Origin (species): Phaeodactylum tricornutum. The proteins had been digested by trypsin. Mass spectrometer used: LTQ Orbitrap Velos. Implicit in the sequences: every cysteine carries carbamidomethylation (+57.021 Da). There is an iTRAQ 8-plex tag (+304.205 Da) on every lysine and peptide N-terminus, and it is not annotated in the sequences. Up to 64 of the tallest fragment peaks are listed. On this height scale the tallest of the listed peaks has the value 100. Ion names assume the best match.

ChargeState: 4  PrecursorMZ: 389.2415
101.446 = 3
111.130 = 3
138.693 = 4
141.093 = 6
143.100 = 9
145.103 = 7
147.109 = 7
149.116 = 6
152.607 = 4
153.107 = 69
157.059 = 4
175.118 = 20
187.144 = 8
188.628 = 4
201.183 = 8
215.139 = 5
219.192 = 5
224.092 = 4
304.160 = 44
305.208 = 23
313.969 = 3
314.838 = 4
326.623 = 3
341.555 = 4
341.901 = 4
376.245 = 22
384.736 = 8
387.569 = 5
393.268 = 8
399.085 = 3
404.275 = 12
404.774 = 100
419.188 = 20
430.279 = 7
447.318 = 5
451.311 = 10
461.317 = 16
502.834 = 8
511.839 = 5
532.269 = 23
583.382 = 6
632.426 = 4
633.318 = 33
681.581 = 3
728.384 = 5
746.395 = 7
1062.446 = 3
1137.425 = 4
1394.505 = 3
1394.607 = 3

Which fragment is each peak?
y1 at 175.12, internal LT-CO at 187.14, internal LT at 215.14, y2 at 304.16, tag ion at 305.21, b1 at 376.25, prec-H2O++++ at 384.74, b2++ at 404.77, y3 at 419.19, b3++ at 461.32, b4-H2O++ at 502.83, b4++ at 511.84, y4 at 532.27, y5 at 633.32, y6-H2O at 728.38, y6 at 746.40

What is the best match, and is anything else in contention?
AKLTLDER (confidence 99%)

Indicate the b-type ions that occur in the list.
b1, b2, b3 and b4.

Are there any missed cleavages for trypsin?
Missed cleavage count: 1; located after K2.

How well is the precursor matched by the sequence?
From the calculated m/z, 389.2422, an error of -1.9 ppm follows.

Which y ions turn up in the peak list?
y1, y2, y3, y4, y5 and y6.